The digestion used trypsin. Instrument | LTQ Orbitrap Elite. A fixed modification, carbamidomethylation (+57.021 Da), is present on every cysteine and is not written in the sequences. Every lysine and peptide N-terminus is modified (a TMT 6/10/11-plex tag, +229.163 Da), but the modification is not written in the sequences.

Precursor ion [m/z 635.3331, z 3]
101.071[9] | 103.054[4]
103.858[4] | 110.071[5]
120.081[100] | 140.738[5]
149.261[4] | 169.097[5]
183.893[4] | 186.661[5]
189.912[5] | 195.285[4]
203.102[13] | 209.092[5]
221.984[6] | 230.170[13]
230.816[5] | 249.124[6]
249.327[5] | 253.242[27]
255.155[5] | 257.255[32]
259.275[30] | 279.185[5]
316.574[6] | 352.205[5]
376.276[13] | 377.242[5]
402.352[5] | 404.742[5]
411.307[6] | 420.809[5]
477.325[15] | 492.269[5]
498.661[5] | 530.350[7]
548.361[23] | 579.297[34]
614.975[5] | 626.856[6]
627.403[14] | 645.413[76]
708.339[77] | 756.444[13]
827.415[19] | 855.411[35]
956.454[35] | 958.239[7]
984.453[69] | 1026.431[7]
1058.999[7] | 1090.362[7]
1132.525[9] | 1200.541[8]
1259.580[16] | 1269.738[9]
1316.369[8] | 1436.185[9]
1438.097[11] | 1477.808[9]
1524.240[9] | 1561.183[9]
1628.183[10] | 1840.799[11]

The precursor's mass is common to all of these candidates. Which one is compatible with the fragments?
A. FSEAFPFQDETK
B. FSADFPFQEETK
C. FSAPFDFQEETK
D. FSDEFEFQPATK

D, i.e. FSDEFEFQPATK.

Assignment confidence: 0.99
Ion assignments: 376.276 -> y1, 477.325 -> y2, 548.361 -> y3, 645.413 -> y4, 377.242 -> b1, 579.297 -> b3, 708.339 -> b4, 855.411 -> b5, 984.453 -> b6, 1259.580 -> b8, 530.350 -> y3-H2O, 627.403 -> y4-H2O, 756.444 -> y5-NH3, 827.415 -> a5, 956.454 -> a6, 169.097 -> int PA, 101.071 -> immonium Q, 120.081 -> immonium F, 230.170 -> whole tag